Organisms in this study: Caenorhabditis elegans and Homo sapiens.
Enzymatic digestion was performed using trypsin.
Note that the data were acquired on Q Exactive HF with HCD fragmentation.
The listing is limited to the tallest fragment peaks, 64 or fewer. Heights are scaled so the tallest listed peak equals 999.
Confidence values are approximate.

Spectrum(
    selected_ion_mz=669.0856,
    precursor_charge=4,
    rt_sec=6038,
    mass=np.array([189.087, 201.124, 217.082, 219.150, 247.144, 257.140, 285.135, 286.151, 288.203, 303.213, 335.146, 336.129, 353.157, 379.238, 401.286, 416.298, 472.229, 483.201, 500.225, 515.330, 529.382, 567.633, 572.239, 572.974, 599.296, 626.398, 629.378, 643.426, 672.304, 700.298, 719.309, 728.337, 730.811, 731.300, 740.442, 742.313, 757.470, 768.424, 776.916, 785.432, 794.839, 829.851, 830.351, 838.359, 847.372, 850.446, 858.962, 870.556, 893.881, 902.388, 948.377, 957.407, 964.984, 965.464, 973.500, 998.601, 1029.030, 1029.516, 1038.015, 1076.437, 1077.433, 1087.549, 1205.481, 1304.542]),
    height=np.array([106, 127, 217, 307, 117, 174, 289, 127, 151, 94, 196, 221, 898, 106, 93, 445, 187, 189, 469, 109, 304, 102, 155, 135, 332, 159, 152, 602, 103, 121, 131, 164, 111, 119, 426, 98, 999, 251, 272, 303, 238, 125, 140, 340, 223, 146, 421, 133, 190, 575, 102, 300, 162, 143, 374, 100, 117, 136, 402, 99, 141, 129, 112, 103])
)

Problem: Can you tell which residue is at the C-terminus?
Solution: Lysine, K.

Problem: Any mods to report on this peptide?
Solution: No, none to report.

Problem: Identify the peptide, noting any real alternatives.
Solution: {"TNHFVEGGDFGNREDQINNLLRK": "99%"}

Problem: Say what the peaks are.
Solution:
y2 +RK	303.213
y3 +L	416.298
y4 +L	529.382
y5 +N	643.426
y6 +N	757.470
y6²⁺	379.238
y7 +I	870.556
y13²⁺	785.432
y14²⁺ +F	858.962
y14³⁺	572.974
y17²⁺ +GGD	973.500
y18²⁺ +E	1038.015
y19²⁺ +V	1087.549
b3 +TNH	353.157
b4 +F	500.225
b5 +V	599.296
b6 +E	728.337
b9 +GGD	957.407
b15²⁺	838.359
b16²⁺ +Q	902.388
y5-NH3	626.398
y6-NH3	740.442
y13-NH3²⁺	776.916
y14-NH3²⁺	850.446
y17-NH3²⁺	964.984
b3-H2O	335.146
b3-NH3	336.129
b4-NH3	483.201
b15-NH3²⁺	829.851
b16-NH3²⁺	893.881
a4	472.229
FV-CO internal	219.150
FV internal	247.144
HF-CO internal	257.140
HF internal	285.135
RE internal	286.151
b15-NH3²⁺ 13C	830.351

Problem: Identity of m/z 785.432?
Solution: The ion y13²⁺ gives the peak at m/z 785.432; it corresponds to the last 13 residues (GNREDQINNLLRK), charge 2+.

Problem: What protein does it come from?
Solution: Large ribosomal subunit protein uL30 (rpl-7, O01802, Caenorhabditis elegans), residues 220 to 242.

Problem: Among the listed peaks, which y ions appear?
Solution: y2, y3, y4, y5, y6, y7, y13, y14, y17, y18 and y19.